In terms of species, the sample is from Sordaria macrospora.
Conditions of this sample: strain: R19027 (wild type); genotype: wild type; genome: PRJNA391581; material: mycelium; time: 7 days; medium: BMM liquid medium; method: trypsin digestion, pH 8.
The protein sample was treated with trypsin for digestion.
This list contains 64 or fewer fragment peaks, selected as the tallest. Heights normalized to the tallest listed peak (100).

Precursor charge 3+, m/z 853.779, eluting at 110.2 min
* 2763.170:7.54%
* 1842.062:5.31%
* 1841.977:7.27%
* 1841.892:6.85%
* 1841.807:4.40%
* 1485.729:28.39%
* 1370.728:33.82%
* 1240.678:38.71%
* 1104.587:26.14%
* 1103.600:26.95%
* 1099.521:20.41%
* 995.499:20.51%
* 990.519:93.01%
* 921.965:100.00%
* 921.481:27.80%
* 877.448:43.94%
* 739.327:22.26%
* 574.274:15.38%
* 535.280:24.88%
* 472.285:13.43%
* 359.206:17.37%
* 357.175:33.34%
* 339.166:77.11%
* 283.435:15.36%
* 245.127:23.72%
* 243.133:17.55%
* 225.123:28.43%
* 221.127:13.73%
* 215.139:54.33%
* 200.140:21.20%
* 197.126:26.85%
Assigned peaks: 359.21 y3, 472.29 y4, 877.45 y7, 990.52 y8, 1103.60 y9, 1240.68 y10, 1841.98 y15, 921.48 y15 2+, 243.13 b2, 357.18 b3, 245.13 y2-NH3, 225.12 b2-H2O, 339.17 b3-H2O, 215.14 a2
Putative peptide: ELNITFPFLDEHLLFEELPSR
Chance of being right: 90%
Modifications: none
Chemical formula: C120H179N27O35
Theoretical neutral mass: 2558.3057 Da
Explained intensity: 56%
Backbone bonds with an ion: 9 of 20
From protein: Uncharacterized protein (SMACR_12071, A0A8S8ZY69)
Precursor neutral mass: 2558.315 Da